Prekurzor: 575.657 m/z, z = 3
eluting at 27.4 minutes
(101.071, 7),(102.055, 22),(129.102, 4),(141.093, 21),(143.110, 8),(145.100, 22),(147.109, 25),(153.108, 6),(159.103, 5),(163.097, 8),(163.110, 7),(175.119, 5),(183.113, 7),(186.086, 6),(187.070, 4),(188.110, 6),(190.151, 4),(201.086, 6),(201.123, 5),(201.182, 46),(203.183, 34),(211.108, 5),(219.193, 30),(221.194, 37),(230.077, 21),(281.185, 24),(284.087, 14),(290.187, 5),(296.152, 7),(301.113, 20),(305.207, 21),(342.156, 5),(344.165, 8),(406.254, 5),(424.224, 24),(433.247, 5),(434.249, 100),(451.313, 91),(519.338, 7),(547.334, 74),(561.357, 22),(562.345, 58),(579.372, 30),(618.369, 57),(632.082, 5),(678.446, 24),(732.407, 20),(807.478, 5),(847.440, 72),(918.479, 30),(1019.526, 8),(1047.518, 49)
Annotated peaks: y1+ +K[+304.2054] at 451.313; y2+ +Q at 579.372; y2++ at 290.187; y3+ +V at 678.446; y4+ +E at 807.478; b1+ +[+304.2054]-E at 434.249; b2+ +L at 547.334; b3+ +A at 618.369; b4+ +N at 732.407; b5+ +D at 847.440; b6+ +A at 918.479; b7+ +E at 1047.518; y2-H2O+ at 561.357; y2-NH3+ at 562.345; a1+ at 406.254; a2+ at 519.338; a7+ at 1019.526; int AN at 186.086; int DA at 187.070; int AE at 201.086; int ND at 230.077; int AND at 301.113; immonium Q at 101.071; immonium E at 102.055; whole tag at 305.207
Likeliest peptide: [+304.2054]-ELANDAEVQK[+304.2054]
Confidence: near certain
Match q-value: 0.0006
From protein: Uncharacterized protein (T4A_1815, A0A0V1IP55)
Protein positions: 69-78
Organism: Trichinella pseudospiralis
Precursor neutral mass: 1723.949 Da
Stretches of unproven order: none

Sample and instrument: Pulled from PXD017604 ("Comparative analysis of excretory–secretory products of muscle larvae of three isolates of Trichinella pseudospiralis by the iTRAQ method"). organism=Trichinella pseudospiralis. ES proteins digested enzymatically, labelled with iTRAQ (113/117 USA, 114/118 AUS, 115/119 RUS), pooled and fractionated; LC-MS/MS on Q Exactive. The sample: material: excretory-secretory products of muscle larvae; time: muscle larva stage; isolates mixed: USA, Australia, Russia (2 channels each). Proteins were subjected to digestion with trypsin. These spectra were measured on Q Exactive.